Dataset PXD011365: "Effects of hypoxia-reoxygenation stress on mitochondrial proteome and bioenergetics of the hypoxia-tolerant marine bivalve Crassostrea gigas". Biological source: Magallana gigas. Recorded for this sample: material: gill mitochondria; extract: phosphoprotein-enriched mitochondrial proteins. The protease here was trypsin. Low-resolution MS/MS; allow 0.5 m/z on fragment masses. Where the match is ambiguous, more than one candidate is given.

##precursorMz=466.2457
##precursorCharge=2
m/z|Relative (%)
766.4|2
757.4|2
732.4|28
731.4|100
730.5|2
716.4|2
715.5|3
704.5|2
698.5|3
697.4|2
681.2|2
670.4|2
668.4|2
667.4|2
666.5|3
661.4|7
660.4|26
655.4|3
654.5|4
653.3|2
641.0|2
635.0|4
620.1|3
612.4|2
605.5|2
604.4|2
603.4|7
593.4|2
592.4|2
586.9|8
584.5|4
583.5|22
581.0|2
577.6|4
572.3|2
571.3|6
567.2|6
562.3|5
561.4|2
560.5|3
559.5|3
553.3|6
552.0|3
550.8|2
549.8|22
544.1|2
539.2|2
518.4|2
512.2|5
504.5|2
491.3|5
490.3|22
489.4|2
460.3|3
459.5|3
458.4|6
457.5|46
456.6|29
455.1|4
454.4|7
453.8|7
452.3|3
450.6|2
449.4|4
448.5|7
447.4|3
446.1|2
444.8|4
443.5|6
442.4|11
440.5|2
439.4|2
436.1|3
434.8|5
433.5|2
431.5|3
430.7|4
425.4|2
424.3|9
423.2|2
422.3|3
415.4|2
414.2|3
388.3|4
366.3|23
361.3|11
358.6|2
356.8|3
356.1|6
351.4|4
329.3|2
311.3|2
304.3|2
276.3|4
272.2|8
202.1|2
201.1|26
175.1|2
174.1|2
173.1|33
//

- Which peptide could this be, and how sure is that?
  SIAGLEGER - confident, 99%

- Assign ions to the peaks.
  731.4 y7; 457.5 p-18(2+); 173.1 a2; 732.4 y7+i; 660.4 y6; 201.1 b2; 366.3 y7(2+); 490.3 y4; 361.3 y3; 442.4 b5; 424.3 b5-18; 272.2 b3; 603.4 y5; 661.4 y6+i; 553.3 b6-18; 491.3 y4+i; 329.3 b4; 311.3 b4-18; 425.4 b5-18+i; 175.1 y1; 604.4 y5+i

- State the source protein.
  Golgin subfamily A member 5 (CGI_10011128, K1QB39), residues 352 to 360; it is shared, with other genes numbering 1.